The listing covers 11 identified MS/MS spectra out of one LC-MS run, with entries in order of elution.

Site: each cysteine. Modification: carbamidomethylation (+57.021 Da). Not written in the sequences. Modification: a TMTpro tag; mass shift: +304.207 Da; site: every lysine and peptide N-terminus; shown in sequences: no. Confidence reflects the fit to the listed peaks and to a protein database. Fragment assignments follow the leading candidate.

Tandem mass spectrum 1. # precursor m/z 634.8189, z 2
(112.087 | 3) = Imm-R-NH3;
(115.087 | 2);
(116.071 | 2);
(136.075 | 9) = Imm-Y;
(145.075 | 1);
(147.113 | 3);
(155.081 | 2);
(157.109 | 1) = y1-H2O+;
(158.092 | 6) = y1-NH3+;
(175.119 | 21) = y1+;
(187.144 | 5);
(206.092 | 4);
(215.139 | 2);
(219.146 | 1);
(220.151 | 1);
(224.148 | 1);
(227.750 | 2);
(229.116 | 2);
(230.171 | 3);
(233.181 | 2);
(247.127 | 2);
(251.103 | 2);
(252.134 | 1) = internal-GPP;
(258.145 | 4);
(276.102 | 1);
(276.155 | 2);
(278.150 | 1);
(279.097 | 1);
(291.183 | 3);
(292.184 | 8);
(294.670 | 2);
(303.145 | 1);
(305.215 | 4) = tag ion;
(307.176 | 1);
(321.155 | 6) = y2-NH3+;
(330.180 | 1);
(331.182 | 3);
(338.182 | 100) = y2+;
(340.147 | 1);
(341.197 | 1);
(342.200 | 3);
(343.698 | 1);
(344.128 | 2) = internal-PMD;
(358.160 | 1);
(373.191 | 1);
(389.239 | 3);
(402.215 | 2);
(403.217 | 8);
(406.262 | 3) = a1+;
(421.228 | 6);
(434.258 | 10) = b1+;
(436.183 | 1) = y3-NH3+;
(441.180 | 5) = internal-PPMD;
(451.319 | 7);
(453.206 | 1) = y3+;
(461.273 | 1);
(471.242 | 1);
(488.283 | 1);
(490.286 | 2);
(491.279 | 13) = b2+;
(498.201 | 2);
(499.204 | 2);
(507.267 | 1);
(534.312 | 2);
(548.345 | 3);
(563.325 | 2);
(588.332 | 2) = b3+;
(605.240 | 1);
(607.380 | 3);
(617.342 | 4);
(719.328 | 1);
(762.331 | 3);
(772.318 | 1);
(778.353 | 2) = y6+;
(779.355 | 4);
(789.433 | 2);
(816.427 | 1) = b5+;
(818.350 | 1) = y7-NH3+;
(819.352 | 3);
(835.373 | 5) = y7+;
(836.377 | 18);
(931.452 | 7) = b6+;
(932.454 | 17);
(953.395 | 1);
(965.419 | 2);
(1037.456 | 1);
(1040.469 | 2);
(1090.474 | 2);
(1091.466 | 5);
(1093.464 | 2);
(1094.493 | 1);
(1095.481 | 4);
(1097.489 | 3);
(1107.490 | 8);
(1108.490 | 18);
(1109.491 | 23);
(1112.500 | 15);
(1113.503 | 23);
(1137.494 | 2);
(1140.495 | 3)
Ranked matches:
1) EGPPMDYR, probability 0.99

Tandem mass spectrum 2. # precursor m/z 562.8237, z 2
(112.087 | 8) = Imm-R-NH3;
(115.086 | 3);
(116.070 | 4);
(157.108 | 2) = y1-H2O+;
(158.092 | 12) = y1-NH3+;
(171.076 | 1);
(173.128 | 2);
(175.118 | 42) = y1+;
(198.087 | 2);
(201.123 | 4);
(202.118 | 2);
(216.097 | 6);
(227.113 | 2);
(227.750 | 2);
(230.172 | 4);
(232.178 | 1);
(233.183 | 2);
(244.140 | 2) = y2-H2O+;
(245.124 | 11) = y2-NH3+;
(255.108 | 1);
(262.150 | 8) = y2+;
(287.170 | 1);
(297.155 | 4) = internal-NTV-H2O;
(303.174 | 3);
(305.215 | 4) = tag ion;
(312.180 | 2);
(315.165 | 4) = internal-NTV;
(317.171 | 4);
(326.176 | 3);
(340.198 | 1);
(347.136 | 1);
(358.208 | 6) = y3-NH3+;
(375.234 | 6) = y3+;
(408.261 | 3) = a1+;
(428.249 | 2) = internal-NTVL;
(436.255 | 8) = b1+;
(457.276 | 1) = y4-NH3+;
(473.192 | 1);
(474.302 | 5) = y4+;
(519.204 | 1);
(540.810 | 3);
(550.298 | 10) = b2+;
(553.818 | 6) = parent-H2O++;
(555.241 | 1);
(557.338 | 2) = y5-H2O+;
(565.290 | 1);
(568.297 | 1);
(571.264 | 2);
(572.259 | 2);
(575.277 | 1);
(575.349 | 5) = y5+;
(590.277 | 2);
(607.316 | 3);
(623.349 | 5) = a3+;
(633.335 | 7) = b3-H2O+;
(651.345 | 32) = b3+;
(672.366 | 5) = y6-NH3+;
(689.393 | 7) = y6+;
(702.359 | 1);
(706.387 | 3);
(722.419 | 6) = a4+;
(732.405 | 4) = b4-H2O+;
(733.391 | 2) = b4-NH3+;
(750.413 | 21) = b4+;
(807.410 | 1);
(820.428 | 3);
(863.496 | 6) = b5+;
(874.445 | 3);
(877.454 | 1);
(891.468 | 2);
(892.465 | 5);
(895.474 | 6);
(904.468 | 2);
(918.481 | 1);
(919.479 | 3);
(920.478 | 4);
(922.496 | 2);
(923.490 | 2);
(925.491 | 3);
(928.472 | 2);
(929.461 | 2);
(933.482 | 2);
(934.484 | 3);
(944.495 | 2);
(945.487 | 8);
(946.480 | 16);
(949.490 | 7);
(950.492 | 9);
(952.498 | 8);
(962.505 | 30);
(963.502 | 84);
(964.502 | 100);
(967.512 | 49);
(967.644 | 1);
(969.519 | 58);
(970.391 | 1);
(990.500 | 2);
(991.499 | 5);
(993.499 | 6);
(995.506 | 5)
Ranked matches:
1) MNTVLSR, probability 0.99

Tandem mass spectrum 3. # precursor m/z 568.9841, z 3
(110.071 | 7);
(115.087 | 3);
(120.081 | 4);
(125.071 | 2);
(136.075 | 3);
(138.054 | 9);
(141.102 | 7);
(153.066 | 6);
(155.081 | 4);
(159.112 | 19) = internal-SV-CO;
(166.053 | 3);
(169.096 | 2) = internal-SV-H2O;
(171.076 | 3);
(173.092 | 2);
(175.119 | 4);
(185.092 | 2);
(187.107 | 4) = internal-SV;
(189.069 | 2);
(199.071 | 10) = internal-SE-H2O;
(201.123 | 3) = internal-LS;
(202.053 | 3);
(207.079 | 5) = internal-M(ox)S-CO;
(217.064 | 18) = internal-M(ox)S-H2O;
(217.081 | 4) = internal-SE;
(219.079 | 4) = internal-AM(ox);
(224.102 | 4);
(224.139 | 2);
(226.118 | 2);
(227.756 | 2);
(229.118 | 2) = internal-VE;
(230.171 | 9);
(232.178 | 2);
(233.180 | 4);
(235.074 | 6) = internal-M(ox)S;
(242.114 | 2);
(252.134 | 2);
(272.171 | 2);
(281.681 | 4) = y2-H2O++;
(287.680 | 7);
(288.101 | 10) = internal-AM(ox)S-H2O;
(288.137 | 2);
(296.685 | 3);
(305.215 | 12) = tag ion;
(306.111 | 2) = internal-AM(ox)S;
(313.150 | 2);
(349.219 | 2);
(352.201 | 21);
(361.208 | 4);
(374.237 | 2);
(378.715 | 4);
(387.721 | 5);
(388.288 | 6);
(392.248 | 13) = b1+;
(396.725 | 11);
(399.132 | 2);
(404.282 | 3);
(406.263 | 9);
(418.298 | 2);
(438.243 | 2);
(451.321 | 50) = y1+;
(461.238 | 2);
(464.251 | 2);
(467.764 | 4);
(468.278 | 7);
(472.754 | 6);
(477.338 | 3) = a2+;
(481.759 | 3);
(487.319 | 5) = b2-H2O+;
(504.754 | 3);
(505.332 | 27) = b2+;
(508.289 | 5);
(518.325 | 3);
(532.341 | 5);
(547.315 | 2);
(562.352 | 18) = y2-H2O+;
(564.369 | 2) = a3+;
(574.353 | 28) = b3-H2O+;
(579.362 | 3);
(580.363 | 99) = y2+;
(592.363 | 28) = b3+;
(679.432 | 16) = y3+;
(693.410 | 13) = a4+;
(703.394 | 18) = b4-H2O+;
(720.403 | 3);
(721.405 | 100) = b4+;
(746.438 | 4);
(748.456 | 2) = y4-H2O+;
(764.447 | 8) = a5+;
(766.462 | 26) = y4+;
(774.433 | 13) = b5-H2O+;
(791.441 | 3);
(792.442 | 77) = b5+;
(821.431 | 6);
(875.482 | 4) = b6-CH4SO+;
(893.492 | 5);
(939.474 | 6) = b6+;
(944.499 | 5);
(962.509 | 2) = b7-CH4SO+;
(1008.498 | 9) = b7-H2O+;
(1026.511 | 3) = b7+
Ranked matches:
1) SLSEAM(ox)SVEK, probability 0.99

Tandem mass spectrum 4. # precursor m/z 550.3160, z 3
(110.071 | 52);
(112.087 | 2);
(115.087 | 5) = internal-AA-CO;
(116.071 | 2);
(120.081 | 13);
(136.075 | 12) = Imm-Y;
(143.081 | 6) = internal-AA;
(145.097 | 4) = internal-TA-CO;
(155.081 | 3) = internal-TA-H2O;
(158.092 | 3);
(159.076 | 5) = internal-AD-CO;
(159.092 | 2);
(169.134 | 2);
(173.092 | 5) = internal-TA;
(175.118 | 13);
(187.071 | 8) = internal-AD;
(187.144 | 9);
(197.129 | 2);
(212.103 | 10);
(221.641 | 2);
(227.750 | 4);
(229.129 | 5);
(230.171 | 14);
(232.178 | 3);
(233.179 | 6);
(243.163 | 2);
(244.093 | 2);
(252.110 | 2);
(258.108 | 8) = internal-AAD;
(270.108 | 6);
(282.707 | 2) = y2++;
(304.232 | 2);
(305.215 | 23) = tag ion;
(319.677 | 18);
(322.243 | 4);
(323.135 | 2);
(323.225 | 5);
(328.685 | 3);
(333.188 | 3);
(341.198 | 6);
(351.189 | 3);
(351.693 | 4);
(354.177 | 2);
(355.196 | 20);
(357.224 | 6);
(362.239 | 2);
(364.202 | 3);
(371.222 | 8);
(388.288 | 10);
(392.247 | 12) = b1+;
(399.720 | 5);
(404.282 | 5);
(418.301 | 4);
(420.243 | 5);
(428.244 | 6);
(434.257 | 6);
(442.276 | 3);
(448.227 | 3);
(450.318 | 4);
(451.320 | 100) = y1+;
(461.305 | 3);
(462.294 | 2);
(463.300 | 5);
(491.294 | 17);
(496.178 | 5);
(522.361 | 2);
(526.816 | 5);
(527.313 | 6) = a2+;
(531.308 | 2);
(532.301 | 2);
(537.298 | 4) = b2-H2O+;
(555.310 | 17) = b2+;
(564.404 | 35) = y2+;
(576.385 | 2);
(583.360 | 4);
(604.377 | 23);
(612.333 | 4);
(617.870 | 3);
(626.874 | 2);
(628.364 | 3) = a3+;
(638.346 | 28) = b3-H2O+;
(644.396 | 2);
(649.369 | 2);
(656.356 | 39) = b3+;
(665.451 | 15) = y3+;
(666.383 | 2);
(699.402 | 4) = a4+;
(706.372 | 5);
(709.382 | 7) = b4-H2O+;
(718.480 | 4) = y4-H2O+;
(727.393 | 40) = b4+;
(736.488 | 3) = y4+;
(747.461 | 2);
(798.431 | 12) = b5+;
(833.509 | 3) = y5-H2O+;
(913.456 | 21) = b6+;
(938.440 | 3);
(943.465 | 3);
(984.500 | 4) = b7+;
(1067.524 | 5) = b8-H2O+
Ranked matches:
1) SYTAADATLK, probability 0.99

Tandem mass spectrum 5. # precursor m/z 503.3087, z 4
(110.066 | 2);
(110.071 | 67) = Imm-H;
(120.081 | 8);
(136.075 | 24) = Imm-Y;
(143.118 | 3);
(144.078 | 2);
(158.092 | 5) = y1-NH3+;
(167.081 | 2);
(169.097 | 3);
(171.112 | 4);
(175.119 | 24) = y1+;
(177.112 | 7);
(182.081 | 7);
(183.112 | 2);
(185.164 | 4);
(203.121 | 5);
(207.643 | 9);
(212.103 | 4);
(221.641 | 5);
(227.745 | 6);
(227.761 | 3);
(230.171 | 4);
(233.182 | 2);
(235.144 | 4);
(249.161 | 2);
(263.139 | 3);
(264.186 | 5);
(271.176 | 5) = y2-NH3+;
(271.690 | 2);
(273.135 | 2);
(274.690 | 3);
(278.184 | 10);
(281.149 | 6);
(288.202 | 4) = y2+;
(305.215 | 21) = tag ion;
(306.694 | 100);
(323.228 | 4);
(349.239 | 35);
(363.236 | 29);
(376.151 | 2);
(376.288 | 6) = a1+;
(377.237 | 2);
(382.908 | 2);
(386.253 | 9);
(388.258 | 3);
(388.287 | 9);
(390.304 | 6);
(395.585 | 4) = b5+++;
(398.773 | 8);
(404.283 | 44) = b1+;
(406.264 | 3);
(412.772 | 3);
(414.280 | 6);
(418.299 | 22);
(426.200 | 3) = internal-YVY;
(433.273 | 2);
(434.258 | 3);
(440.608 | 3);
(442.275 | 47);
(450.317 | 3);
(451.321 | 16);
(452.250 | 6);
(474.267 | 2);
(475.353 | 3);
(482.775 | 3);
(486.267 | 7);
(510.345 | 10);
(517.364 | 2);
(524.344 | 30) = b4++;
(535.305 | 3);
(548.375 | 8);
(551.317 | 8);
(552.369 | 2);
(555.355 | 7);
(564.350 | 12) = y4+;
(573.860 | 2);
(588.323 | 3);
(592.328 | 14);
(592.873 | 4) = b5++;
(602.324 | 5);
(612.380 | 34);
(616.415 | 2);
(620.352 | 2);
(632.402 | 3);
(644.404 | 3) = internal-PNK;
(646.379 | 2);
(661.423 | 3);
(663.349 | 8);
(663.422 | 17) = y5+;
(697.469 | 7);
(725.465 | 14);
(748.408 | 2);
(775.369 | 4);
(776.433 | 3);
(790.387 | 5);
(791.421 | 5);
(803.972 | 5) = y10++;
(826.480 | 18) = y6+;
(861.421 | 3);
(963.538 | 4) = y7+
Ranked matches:
1) VPNKHYVYIIR, probability 0.99

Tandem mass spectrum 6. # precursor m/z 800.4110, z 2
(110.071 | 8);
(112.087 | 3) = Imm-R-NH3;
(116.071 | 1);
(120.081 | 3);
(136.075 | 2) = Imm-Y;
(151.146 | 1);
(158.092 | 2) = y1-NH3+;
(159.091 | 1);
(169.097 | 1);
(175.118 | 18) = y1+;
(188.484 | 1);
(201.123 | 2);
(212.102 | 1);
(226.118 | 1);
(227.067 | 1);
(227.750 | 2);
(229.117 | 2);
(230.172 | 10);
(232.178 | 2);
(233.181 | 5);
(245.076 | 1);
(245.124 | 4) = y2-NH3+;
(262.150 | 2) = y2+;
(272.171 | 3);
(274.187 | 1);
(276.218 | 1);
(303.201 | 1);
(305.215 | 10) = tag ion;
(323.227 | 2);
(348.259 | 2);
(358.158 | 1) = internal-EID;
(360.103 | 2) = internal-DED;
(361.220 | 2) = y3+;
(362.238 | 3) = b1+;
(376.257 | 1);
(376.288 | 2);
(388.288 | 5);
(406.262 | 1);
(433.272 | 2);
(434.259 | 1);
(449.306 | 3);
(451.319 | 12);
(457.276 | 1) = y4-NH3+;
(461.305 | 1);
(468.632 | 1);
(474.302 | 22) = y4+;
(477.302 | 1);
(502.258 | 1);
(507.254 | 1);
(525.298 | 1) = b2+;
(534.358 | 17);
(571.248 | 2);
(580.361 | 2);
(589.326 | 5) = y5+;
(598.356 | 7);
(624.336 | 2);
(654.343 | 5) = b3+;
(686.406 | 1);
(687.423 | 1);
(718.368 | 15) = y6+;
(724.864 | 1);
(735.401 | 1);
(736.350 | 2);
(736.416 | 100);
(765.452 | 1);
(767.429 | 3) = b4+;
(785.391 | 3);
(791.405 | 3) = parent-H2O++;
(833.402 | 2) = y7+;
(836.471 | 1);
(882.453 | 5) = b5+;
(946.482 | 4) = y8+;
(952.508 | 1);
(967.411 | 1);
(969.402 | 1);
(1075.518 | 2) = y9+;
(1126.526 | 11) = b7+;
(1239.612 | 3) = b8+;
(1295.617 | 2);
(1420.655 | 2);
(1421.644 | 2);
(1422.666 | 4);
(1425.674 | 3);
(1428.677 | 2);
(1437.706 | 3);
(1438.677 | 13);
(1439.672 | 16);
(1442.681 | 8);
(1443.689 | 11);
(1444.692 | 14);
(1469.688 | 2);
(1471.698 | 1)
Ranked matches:
1) GYEIDEDIVSR, probability 0.99

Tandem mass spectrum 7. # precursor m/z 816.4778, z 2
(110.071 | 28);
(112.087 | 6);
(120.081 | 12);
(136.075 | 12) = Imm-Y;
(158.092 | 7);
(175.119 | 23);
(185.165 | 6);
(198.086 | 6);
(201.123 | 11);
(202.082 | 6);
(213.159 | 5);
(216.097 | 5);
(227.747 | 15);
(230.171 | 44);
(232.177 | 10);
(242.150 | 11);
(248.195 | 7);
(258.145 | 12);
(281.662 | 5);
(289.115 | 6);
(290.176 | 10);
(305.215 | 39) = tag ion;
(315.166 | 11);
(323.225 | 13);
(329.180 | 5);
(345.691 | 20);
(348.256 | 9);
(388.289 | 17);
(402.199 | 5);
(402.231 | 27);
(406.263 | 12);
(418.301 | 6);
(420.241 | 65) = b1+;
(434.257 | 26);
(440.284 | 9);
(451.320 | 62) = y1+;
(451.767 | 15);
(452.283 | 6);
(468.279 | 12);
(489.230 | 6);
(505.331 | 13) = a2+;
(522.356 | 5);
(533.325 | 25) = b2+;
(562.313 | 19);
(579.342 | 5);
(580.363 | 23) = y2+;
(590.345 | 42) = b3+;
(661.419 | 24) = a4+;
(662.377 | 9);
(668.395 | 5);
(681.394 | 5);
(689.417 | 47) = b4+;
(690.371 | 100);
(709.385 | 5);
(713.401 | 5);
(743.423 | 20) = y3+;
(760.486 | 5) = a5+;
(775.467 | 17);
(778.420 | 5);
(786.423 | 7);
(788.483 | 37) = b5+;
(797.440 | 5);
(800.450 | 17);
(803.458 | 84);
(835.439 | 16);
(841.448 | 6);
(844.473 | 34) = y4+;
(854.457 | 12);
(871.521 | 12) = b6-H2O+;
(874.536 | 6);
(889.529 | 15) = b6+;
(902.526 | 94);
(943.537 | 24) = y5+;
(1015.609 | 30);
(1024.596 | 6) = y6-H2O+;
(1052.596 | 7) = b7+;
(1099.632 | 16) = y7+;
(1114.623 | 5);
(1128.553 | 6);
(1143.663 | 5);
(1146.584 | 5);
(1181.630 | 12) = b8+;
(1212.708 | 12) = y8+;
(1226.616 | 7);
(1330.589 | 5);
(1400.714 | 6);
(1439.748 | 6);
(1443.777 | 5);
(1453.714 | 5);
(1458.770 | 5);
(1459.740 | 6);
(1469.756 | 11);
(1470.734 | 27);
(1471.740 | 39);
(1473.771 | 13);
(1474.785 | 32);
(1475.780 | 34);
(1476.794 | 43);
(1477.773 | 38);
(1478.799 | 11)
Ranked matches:
1) DIGVVTYEK, probability 0.99

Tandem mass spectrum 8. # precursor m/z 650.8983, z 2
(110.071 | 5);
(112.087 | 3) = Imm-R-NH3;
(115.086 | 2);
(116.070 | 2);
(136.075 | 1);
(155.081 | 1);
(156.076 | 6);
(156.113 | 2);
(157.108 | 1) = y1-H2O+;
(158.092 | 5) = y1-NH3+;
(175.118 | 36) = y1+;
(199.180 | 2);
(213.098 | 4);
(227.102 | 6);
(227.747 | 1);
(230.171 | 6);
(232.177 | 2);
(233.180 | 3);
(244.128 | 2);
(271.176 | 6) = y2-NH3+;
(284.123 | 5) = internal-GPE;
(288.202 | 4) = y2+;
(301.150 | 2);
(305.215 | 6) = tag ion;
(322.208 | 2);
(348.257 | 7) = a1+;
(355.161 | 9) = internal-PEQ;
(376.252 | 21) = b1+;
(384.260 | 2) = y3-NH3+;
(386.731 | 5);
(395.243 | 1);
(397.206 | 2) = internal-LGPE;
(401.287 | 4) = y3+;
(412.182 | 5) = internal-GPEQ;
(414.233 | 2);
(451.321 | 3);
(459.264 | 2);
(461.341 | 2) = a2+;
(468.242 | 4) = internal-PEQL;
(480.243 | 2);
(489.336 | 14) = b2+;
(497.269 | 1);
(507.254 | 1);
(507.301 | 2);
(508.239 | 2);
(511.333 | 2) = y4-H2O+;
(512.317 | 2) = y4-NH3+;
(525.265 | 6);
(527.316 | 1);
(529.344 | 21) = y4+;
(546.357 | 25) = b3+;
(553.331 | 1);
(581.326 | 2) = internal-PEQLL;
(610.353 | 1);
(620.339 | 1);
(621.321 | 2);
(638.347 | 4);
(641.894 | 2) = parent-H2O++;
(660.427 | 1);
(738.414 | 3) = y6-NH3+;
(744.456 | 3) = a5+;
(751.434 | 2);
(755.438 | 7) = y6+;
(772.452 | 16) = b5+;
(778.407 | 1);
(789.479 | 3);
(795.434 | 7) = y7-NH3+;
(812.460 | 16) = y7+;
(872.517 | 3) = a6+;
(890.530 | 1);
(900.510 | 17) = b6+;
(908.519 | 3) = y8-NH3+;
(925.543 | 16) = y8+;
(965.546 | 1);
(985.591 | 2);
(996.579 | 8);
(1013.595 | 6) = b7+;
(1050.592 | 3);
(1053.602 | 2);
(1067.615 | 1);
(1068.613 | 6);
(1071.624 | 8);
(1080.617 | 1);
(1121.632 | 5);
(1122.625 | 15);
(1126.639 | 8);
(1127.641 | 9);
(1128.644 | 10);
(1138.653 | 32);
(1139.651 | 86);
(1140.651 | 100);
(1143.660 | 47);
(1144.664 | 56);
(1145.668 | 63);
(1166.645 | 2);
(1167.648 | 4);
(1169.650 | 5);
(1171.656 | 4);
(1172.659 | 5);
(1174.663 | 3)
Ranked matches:
1) ALGPEQLLR, probability 0.99

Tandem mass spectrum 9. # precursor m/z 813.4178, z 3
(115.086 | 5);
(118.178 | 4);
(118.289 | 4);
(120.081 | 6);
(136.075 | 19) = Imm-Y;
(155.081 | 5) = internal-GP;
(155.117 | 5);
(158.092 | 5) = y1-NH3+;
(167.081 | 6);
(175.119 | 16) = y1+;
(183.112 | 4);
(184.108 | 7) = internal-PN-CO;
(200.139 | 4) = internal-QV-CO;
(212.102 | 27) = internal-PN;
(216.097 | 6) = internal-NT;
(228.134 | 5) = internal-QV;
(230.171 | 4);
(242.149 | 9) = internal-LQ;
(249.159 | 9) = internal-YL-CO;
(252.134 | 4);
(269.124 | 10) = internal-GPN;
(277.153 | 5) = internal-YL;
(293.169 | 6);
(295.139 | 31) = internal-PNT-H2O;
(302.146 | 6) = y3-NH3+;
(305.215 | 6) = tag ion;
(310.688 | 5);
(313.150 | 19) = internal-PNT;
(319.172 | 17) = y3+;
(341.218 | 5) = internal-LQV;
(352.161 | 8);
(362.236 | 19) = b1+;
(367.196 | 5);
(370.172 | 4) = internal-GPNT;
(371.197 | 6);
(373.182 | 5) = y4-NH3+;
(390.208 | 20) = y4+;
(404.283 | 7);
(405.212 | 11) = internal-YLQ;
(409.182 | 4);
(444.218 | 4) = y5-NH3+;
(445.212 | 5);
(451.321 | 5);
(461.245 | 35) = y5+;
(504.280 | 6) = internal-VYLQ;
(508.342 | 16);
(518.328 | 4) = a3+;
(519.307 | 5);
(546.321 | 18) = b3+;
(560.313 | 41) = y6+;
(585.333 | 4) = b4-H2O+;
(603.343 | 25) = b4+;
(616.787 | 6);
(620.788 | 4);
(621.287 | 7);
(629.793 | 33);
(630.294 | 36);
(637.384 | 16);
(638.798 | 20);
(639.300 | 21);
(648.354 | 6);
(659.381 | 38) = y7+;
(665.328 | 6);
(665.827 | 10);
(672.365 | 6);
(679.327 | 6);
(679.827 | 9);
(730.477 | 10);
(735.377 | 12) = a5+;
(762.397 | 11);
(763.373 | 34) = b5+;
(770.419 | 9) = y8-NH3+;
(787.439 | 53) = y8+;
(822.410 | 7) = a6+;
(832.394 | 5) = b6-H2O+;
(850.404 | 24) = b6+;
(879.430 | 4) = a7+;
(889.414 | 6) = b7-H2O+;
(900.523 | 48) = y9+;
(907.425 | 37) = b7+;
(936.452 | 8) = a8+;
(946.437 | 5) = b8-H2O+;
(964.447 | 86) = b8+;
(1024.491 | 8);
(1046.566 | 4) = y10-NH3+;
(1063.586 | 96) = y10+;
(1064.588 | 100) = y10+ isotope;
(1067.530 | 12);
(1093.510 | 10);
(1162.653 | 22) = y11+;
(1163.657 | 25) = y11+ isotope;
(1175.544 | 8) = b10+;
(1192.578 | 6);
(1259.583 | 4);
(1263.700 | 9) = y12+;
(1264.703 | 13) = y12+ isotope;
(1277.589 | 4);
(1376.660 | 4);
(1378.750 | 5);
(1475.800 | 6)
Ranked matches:
1) GPSGCSGGPNTVYLQVVAAGSR, probability 0.99

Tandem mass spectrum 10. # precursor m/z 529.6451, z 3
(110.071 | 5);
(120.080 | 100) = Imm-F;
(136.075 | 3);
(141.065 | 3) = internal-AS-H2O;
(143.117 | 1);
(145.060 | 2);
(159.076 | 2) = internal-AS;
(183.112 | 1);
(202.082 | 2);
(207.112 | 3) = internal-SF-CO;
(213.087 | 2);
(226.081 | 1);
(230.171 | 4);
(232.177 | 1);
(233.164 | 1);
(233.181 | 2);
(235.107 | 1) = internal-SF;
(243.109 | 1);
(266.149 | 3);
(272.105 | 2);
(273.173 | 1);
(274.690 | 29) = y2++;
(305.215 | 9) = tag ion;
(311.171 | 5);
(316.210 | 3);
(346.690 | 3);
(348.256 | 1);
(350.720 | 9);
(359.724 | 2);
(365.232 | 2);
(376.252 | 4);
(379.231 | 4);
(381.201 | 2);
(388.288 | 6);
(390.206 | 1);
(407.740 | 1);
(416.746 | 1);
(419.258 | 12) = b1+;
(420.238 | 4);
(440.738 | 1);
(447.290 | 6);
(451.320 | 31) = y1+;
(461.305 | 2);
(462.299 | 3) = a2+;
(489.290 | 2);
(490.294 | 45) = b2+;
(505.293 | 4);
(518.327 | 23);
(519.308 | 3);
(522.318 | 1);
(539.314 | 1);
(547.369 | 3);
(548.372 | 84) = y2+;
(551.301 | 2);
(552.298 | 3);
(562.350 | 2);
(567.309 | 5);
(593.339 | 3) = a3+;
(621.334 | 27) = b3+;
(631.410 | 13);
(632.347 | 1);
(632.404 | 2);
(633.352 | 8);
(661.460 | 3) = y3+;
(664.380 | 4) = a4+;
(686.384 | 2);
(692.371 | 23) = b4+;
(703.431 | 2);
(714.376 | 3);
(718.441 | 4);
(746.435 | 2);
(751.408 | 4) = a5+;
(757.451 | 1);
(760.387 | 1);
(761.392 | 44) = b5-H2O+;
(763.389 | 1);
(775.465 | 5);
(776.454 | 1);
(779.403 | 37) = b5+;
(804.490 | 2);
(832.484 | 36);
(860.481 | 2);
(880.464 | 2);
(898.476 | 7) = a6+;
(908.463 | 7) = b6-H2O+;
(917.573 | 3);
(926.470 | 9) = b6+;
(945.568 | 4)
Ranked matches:
1) NAMASFLPK, probability 0.99

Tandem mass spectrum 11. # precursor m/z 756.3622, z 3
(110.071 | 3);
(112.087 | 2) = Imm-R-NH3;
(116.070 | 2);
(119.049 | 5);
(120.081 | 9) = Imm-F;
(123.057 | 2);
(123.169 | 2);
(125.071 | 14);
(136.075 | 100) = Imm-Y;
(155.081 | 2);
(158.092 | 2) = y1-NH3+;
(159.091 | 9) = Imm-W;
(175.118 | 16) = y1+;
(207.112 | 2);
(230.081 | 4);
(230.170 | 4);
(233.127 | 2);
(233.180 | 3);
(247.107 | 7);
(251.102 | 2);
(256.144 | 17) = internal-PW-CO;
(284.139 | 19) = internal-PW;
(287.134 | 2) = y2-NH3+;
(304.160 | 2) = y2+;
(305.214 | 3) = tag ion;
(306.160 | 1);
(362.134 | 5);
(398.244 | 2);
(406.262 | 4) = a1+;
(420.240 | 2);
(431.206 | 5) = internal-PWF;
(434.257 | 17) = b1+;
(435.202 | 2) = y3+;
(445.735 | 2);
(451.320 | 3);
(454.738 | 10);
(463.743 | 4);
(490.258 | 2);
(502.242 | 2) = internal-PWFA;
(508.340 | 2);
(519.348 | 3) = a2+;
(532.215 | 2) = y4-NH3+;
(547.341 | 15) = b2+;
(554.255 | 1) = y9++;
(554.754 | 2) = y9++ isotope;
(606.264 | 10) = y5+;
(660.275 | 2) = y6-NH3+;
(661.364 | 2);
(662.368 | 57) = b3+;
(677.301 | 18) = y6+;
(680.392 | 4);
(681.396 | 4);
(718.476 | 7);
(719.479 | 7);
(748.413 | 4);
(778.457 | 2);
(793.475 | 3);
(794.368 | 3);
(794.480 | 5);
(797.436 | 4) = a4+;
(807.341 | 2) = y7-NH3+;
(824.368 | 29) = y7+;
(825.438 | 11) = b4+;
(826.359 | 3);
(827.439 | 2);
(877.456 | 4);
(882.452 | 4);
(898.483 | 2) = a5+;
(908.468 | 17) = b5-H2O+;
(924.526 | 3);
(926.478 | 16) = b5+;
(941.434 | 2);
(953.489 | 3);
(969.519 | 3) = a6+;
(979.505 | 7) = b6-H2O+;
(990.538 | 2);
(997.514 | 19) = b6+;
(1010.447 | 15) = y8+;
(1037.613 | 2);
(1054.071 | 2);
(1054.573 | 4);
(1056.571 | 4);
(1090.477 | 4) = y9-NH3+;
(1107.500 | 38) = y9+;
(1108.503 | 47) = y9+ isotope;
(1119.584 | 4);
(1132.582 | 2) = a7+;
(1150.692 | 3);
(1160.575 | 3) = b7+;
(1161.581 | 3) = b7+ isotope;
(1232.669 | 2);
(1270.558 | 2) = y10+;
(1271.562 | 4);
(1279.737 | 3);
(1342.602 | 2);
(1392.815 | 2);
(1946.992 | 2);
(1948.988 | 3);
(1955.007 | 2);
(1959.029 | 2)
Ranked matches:
1) EIDYTAYPWFAGNMER, probability 0.99

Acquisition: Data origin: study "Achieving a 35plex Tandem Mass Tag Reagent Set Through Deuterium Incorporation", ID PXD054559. Organism of origin: Homo sapiens. Sample conditions: material: cells. The peptides come from proteins digested with trypsin. Fragmentation was carried out by HCD.